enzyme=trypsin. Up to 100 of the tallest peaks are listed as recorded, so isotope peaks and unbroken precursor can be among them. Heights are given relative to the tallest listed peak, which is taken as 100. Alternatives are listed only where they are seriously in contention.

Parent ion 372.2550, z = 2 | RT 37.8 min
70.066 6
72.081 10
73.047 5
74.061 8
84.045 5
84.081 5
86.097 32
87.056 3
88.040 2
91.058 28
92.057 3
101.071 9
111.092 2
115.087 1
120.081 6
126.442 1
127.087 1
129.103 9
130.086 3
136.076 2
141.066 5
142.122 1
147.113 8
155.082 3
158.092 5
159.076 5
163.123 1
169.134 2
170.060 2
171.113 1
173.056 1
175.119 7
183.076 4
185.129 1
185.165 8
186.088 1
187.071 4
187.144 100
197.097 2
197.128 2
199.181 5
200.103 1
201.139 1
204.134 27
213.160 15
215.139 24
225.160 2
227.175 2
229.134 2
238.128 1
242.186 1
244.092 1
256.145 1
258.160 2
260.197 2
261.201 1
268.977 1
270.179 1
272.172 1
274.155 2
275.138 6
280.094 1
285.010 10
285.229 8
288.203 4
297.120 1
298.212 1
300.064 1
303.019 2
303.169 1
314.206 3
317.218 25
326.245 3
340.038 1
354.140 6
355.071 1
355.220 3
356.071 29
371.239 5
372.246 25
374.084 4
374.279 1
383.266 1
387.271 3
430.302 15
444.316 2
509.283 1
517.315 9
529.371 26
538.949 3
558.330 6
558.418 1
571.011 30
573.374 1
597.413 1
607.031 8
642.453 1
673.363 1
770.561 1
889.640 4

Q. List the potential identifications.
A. TLVLIGK, probability 0.98

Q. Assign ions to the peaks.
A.
72.081,imm V
74.061,a1
84.081,imm K-NH3
86.097,imm L/I
129.103,y1-H2O
130.086,y1-NH3
147.113,y1
171.113,internal IG
185.165,internal LV-CO
187.144,a2
197.128,b2-H2O
199.181,internal LI-CO
204.134,y2
213.160,internal LV
215.139,b2
227.175,internal LI
314.206,b3
317.218,y3
326.245,internal LVL
383.266,internal VLIG
430.302,y4
529.371,y5
642.453,y6

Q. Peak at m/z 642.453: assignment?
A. The peak at m/z 642.453 is y6: the last 6 residues (LVLIGK), charge 1+.

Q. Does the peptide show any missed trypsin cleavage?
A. The peptide contains none.

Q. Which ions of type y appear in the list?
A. y1, y2, y3, y4, y5 and y6.

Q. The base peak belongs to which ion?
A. Identity of m/z 187.144: a2 - the first 2 residues (TL), charge 1+, minus CO.